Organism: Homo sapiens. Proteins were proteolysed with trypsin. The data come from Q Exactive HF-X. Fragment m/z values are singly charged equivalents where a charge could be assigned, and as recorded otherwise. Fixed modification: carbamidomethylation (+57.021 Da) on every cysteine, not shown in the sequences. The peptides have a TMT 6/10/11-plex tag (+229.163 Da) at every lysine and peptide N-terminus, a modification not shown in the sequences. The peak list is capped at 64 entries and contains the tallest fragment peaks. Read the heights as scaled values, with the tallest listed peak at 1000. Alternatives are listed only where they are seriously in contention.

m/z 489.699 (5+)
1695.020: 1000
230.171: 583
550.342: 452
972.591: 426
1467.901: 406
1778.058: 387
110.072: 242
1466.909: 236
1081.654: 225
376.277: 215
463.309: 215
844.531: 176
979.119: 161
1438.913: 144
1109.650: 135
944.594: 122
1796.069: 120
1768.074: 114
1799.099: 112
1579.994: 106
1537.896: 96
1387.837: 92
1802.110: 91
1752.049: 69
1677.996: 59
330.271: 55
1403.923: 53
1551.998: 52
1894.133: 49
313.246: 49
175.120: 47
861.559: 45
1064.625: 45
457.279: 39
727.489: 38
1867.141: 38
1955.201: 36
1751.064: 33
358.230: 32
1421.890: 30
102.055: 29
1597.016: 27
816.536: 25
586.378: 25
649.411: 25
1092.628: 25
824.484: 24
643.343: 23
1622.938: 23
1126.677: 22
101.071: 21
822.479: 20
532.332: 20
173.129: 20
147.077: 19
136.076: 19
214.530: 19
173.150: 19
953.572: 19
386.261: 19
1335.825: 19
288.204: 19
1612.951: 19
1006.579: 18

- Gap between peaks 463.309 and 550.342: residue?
  Taking the difference yields 87.033, in agreement with serine (S), residue mass 87.032.

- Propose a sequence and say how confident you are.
  QEKQHKLDTVSSK
Chance of being right: 99%

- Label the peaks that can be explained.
  immonium Q 101.071
immonium E 102.055
immonium H 110.072
intact tag 230.171
b1 358.230
y1 376.277
y2 463.309
y3-H2O 532.332
y3 550.342
int. KLD 586.378
y4 649.411
a3 816.536
b3 844.531
a4 944.594
b4 972.591
a5 1081.654
b5-NH3 1092.628
b5 1109.650
y8 1335.825
a6 1438.913
b6 1466.909
b6 13C 1467.901
a7 1551.998
b7 1579.994
b8-NH3 1677.996
b8 1695.020
a9 1768.074
b9-H2O 1778.058
b9 1796.069

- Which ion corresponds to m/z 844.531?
  Assignment for m/z 844.531: b3, i.e. the first 3 residues (QEK), charge 1+.

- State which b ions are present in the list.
  b1, b3, b4, b5, b6, b7, b8 and b9.

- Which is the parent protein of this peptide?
  DNA repair protein RAD50 (RAD50, Q92878), residues 833 to 845.